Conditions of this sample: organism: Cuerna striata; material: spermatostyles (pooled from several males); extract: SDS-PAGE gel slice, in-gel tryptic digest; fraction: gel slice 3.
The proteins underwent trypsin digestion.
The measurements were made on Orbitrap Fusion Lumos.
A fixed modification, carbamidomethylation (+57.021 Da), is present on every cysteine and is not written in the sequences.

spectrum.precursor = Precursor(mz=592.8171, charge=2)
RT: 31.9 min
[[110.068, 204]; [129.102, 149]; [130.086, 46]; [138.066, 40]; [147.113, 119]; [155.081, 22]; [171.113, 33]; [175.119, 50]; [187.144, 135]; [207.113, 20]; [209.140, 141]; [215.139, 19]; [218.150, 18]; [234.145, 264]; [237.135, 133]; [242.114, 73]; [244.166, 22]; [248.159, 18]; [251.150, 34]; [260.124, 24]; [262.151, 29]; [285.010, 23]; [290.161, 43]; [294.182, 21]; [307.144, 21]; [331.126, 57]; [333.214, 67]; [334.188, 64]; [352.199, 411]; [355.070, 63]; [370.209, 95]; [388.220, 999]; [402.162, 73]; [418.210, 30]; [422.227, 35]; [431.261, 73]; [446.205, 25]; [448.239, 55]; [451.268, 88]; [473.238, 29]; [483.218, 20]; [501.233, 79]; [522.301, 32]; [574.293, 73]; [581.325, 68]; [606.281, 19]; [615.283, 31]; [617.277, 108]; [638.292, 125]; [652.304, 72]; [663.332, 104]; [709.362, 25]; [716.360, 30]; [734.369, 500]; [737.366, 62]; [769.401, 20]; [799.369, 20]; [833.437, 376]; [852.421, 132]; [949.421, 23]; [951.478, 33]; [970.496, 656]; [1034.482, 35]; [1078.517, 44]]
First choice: TLHVASQDVSK
Probability correct: 0.99
Also possible: none in contention
Modifications: none; Elemental formula: C50H85N15O18; Monoisotopic mass: 1183.6197 Da; Bond coverage: 8 of 10; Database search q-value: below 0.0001; Observed mass: 1183.620 Da; Stretches of unproven order: T1-L2, S6-Q7
Annotation:
129.102 → y1-H2O
130.086 → y1-NH3
147.113 → y1
171.113 → internal VA
187.144 → a2
209.140 → internal HV-CO
215.139 → b2
234.145 → y2
237.135 → internal HV
251.150 → internal LH
331.126 → internal SQD
333.214 → y3
334.188 → b3-H2O
352.199 → b3
402.162 → internal ASQD
448.239 → y4
451.268 → b4
522.301 → b5
663.332 → y6
716.360 → y7-H2O
734.369 → y7
833.437 → y8
852.421 → b8
970.496 → y9